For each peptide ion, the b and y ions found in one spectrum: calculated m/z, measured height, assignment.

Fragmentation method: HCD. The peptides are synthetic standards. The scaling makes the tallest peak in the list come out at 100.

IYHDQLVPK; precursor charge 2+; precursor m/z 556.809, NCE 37
147.113, 20 [y1]
244.166, 100 [y2]
277.155, 1 [b2]
329.153, 1 [b5 2+]
343.234, 3 [y3]
385.695, 1 [b6 2+]
414.214, 12 [b3]
418.735, 17 [y7 2+]
456.318, 1 [y4]
500.267, 5 [y8 2+]
529.241, 7 [b4]
584.377, 2 [y5]
657.299, 32 [b5]
699.404, 6 [y6]
770.383, 18 [b6]
836.462, 5 [y7]
869.452, 4 [b7]
999.526, 1 [y8]

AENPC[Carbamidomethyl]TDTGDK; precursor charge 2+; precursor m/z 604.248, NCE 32
147.113, 7 [y1]
201.087, 43 [b2]
315.130, 17 [b3]
420.209, 18 [y4]
447.187, 76 [y8 2+]
504.209, 9 [y9 2+]
636.284, 17 [y6]
796.314, 23 [y7]
893.367, 100 [y8]
1007.410, 18 [y9]

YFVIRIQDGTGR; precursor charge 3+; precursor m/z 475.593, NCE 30
175.119, 3 [y1]
311.139, 8 [b2]
390.210, 13 [y4]
410.207, 1 [b3]
451.744, 4 [y8 2+]
505.237, 2 [y5]
508.286, 28 [y9 2+]
557.820, 100 [y10 2+]
631.354, 45 [y11 2+]
633.295, 2 [y6]
746.379, 3 [y7]

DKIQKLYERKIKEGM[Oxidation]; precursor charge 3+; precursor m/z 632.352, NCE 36
166.053, 55 [y1]
223.075, 26 [y2]
244.129, 100 [b2]
297.152, 1 [y5 2+]
352.117, 6 [y3]
357.213, 49 [b3]
439.250, 8 [y7 2+]
480.212, 21 [y4]
485.272, 5 [b4]
503.771, 2 [y8 2+]
585.303, 14 [y9 2+]
587.833, 3 [b9 2+]
593.296, 5 [y5]
613.367, 4 [b5]
641.845, 25 [y10 2+]
705.892, 40 [y11 2+]
708.422, 6 [b11 2+]
721.391, 8 [y6]
769.922, 45 [y12 2+]
772.470, 5 [b12 2+]
826.464, 40 [y13 2+]
836.991, 4 [b13 2+]
865.502, 3 [b14 2+]
877.492, 4 [y7]
1006.535, 3 [y8]
1169.598, 5 [y9]
1282.682, 3 [y10]

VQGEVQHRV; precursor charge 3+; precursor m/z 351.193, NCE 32
118.086, 2 [y1]
206.127, 3 [y3 2+]
228.134, 12 [b2]
270.156, 4 [y4 2+]
274.187, 32 [y2]
285.156, 2 [b3]
319.690, 14 [y5 2+]
411.246, 79 [y3]
412.722, 8 [y7 2+]
414.198, 4 [b4]
467.746, 22 [b8 2+]
539.305, 100 [y4]
638.373, 41 [y5]
767.416, 12 [y6]
824.437, 15 [y7]

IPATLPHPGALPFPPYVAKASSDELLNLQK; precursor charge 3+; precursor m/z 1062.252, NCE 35
147.113, 34 [y1]
211.144, 56 [b2]
275.171, 43 [y2]
282.181, 19 [b3]
308.195, 11 [y5 2+]
383.229, 85 [b4]
388.255, 45 [y3]
429.258, 53 [y7 2+]
478.272, 81 [b10 2+]
496.313, 15 [b5]
502.298, 71 [y4]
534.814, 40 [b11 2+]
583.340, 45 [b12 2+]
615.382, 24 [y5]
656.874, 17 [b13 2+]
728.466, 18 [y6]
730.425, 58 [b7]
857.509, 20 [y7]
884.499, 35 [b9]
937.007, 38 [y17 2+]
955.536, 98 [b10]
1059.568, 25 [y9]
1068.620, 100 [b11]
1146.600, 40 [y10]
1165.673, 11 [b12]
1217.637, 34 [y11]
1312.741, 85 [b13]
1345.732, 31 [y12]
1416.769, 12 [y13]
1515.838, 15 [y14]
1873.007, 10 [y17]

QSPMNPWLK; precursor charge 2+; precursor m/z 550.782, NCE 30
147.113, 28 [y1]
216.098, 27 [b2]
260.197, 15 [y2]
443.236, 83 [y7 2+]
446.276, 6 [y3]
486.752, 2 [y8 2+]
543.329, 62 [y4]
657.372, 32 [y5]
788.412, 19 [y6]
885.465, 100 [y7]
972.497, 11 [y8]